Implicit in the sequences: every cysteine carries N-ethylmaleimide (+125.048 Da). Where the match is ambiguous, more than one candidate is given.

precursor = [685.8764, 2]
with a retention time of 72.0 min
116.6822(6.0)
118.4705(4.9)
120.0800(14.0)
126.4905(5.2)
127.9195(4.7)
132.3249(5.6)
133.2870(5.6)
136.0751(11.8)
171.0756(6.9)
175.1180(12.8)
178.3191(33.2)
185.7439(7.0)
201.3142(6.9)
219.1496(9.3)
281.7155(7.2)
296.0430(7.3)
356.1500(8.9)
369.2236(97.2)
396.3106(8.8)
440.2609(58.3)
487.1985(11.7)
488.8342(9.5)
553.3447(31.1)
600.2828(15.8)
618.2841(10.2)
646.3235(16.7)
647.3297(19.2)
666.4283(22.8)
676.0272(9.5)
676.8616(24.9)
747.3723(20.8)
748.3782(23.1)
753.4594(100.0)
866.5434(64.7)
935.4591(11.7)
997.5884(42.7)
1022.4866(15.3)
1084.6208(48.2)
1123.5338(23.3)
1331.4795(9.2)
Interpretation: GAGTSMISLIAPPR - 0.99
Share of listed intensity explained: 60%; Bonds covered: 9 of 13; Observed mass: 1369.738 Da
Labelled peaks: {"y1": 175.1180, "y3": 369.2236, "y4": 440.2609, "y5": 553.3447, "y6": 666.4283, "y7": 753.4594, "y8": 866.5434, "y9": 997.5884, "y10": 1084.6208, "b7": 618.2841, "b6-H2O": 487.1985, "b7-H2O": 600.2828}

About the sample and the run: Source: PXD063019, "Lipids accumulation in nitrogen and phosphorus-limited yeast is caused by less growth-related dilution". The study's record names Yarrowia lipolytica and Rhodotorula toruloides. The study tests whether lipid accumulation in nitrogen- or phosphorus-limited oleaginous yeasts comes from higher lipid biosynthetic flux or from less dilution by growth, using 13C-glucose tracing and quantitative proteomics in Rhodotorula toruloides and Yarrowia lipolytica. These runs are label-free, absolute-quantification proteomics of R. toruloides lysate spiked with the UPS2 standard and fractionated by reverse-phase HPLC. Sample conditions: strain: IFO0880; material: cells; method: label-free data-dependent acquisition, Orbitrap Fusion Lumos. Protease: trypsin. Dissociation method: HCD.